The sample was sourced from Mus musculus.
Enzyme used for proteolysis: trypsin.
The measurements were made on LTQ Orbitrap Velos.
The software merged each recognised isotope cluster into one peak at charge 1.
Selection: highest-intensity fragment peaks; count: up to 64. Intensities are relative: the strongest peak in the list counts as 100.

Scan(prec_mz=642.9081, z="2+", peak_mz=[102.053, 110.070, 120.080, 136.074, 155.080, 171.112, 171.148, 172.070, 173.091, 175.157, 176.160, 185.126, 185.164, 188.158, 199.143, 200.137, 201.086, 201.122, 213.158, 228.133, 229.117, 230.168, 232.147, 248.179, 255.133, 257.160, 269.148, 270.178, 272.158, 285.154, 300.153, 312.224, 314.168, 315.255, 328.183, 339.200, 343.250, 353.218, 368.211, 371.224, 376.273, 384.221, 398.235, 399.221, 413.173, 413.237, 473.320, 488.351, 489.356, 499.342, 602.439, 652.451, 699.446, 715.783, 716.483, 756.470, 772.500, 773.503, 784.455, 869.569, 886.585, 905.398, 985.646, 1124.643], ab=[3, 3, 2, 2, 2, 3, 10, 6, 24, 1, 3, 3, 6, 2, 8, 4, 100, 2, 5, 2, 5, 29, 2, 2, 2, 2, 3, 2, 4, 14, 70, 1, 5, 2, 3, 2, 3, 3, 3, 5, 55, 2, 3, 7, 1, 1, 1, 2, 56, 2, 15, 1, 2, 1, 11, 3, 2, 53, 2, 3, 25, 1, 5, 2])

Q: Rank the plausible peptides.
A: AEVVLGNIIK[TMT6plex]
Conf.: almost certain, 99%

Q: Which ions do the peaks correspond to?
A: 102.053 Imm-E; 171.112 LG internal; 171.148 VV-CO internal; 172.070 GN internal; 173.091 a2; 185.164 VL-CO internal; 199.143 VV internal; 200.137 NI-CO internal; 201.086 b2; 201.122 EV-CO internal; 213.158 VL internal; 228.133 NI internal; 229.117 EV internal; 230.168 tag ion; 270.178 VLG internal; 272.158 a3; 285.154 LGN internal; 300.153 b3; 312.224 VVL internal; 328.183 EVV internal; 371.224 a4; 376.273 y1; 384.221 VLGN internal; 398.235 LGNI internal; 399.221 b4; 489.356 y2; 602.439 y3; 716.483 y4; 756.470 y5-NH3; 773.503 y5; 886.585 y6; 985.646 y7

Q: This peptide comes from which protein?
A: Voltage-gated potassium channel subunit beta-2 (Kcnab2, P62482), residues 95 to 104.

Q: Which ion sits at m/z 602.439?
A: The m/z 602.439 peak is y3, meaning the last 3 residues (IIK), charge 1+.

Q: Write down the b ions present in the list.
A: b2, b3 and b4.

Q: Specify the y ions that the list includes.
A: y1, y2, y3, y4, y5, y6 and y7.